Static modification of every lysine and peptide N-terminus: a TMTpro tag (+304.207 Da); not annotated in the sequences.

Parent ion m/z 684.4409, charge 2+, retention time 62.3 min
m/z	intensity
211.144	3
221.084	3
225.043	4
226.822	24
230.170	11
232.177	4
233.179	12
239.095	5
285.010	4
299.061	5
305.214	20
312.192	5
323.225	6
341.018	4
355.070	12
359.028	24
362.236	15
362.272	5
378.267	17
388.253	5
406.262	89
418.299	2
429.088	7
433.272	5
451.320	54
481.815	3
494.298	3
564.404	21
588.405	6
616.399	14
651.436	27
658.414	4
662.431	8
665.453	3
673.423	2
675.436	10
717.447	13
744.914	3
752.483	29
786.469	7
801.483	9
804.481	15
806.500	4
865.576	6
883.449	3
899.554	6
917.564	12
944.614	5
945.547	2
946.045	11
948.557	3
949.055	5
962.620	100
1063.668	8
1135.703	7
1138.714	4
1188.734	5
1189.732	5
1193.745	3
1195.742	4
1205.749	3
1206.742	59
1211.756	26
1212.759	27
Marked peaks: 211.144 -> int. PL; 305.214 -> cleaved tag; 312.192 -> int. PLT; 378.267 -> a1+; 406.262 -> b1+; 451.320 -> y1+; 481.815 -> y6++; 564.404 -> y2+; 588.405 -> a3+; 616.399 -> b3+; 651.436 -> y3+; 675.436 -> precursor-H2O++; 717.447 -> b4+; 752.483 -> y4+; 786.469 -> b5-H2O+; 804.481 -> b5+; 865.576 -> y5+; 899.554 -> b6-H2O+; 917.564 -> b6+; 944.614 -> y6-H2O+; 962.620 -> y6+
Rank 1: TPLTSLK - tentative; alternatively TPLTSIK - tentative
Precursor neutral mass: 1366.867 Da

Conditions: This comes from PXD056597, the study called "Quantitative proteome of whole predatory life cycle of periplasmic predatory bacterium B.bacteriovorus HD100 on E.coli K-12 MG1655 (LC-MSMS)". The sample was taken from Bdellovibrio bacteriovorus HD100. Recorded for this sample: strain: HD100 and K-12 MG1655; material: cell pellet; genotype: wild type; medium: Ca/HEPES buffer. Proteolysis: trypsin. These spectra were measured on Orbitrap Fusion Lumos.